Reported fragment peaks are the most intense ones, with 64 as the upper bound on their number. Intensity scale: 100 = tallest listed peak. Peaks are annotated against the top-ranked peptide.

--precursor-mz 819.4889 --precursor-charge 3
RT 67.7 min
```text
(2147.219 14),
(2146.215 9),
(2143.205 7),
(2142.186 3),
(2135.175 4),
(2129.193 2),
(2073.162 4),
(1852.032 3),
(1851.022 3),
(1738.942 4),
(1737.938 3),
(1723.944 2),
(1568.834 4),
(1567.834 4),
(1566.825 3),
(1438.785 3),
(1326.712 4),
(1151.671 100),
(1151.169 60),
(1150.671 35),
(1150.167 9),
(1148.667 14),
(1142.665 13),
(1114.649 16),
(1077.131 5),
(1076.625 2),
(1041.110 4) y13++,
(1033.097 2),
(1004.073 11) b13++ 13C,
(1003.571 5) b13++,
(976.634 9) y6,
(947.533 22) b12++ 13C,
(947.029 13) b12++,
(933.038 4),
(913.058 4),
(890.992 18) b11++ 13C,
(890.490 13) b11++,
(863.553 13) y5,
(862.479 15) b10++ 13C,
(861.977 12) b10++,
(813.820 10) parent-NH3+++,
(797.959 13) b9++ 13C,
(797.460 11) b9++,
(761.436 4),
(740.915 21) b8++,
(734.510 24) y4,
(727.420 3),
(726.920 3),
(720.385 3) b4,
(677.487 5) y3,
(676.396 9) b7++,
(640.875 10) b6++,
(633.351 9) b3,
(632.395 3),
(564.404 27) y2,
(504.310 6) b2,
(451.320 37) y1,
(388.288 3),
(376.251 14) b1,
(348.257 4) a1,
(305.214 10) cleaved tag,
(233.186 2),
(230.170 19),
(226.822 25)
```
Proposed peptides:
1. [TMTpro]-AQESQK[TMTpro]AELEGIIK[TMTpro] (0.99)
PTMs: a TMTpro tag on the N-terminus, a TMTpro tag on K6 and a TMTpro tag on K14 | Molecular formula: C90[13C]21H189N21[15N]6O33 | Precursor mass error: -0.8 ppm | Intensity explained: 46% | Cleavages seen: 12 of 13

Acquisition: Digestion was done with trypsin. Acquired on Orbitrap Fusion Lumos.